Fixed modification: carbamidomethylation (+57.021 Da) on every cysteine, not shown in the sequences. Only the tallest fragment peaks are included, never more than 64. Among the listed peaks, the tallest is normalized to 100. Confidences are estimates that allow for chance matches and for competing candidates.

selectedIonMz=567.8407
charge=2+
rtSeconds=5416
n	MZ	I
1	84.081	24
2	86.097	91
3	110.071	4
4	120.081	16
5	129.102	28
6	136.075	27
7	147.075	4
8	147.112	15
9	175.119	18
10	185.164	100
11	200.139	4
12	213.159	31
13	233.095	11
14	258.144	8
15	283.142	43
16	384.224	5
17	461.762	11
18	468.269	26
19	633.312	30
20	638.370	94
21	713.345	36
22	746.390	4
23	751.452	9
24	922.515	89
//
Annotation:
y1: 175.119
y4: 468.269
y6: 638.370
y7: 751.452
y9: 922.515
y9++: 461.762
b2: 213.159
b4: 384.224
a2: 185.164
imm L/I: 86.097
imm H: 110.071
Match: LVGNIGIGHVR (99%)
Modifications: none | Precursor error: -0.1 ppm | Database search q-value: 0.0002 | Species: Pseudomonas putida

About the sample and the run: This sample is of Pseudomonas putida KT2440 origin. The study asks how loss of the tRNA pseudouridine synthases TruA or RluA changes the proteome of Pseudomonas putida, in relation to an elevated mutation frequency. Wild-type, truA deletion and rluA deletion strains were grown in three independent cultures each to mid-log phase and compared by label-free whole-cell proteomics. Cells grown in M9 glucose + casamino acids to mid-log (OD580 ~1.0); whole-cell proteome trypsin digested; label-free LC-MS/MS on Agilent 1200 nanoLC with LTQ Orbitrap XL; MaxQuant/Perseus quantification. Recorded for this sample: strain: PaW85 (KT2440 isogenic); material: whole cells; genotype: rluA deletion; medium: M9 glucose + casamino acids; time: mid-log phase. Digestion enzyme: trypsin. The spectra were recorded on LTQ Orbitrap XL.